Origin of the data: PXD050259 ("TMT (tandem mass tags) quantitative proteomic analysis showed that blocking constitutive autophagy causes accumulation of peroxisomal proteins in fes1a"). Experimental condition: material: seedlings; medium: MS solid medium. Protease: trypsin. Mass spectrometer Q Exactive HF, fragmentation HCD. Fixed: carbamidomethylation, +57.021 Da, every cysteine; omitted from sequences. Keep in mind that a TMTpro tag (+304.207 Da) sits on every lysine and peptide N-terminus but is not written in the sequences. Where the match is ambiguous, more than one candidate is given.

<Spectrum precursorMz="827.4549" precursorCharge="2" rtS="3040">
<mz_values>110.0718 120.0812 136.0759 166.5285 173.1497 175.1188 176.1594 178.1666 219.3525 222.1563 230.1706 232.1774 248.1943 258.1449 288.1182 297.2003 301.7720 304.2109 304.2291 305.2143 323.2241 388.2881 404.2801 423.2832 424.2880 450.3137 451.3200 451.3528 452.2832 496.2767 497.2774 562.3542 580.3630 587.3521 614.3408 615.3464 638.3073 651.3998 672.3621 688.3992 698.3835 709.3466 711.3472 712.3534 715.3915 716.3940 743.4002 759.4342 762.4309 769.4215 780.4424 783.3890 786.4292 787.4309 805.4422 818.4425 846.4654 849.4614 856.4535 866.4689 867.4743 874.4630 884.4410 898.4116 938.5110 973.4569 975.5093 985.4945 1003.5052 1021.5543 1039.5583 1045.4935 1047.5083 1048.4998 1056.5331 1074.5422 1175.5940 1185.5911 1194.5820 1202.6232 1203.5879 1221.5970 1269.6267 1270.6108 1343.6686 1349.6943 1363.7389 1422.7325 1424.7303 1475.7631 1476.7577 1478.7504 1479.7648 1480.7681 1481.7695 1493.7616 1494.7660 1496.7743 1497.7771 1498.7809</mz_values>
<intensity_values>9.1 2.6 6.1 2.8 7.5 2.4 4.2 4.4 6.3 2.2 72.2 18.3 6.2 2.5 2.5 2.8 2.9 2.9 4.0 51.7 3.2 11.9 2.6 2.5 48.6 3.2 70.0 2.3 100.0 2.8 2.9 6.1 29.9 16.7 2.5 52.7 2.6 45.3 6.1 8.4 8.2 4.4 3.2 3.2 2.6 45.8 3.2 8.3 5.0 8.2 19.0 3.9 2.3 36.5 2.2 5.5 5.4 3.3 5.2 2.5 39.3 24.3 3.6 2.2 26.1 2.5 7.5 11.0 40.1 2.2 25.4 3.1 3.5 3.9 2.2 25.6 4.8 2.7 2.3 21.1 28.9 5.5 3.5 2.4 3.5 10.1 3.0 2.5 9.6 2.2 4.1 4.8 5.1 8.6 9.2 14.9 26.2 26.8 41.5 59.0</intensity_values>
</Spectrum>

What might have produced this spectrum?
1. FYTASEAEK | 99%

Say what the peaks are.
120.0812 [F immonium], 136.0759 [Y immonium], 288.1182 [int. ASE], 305.2143 [whole tag], 424.2880 [a1], 451.3200 [y1], 452.2832 [b1], 562.3542 [y2-H2O], 580.3630 [y2], 587.3521 [a2], 615.3464 [b2], 651.3998 [y3], 688.3992 [a3], 698.3835 [b3-H2O], 716.3940 [b3], 759.4342 [a4], 762.4309 [y4-H2O], 769.4215 [b4-H2O], 780.4424 [y4], 787.4309 [b4], 818.4425 [precursor-H2O++], 846.4654 [a5], 849.4614 [y5-H2O], 856.4535 [b5-H2O], 867.4743 [y5], 874.4630 [b5], 938.5110 [y6], 975.5093 [a6], 985.4945 [b6-H2O], 1003.5052 [b6], 1021.5543 [y7-H2O], 1039.5583 [y7], 1056.5331 [b7-H2O], 1074.5422 [b7], 1175.5940 [a8], 1202.6232 [y8], 1203.5879 [b8]

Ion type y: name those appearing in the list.
y1, y2, y3, y4, y5, y6, y7 and y8.

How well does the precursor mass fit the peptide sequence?
The calculated m/z is 827.4526, so the error is +2.8 ppm.

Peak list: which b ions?
b1, b2, b3, b4, b5, b6, b7 and b8.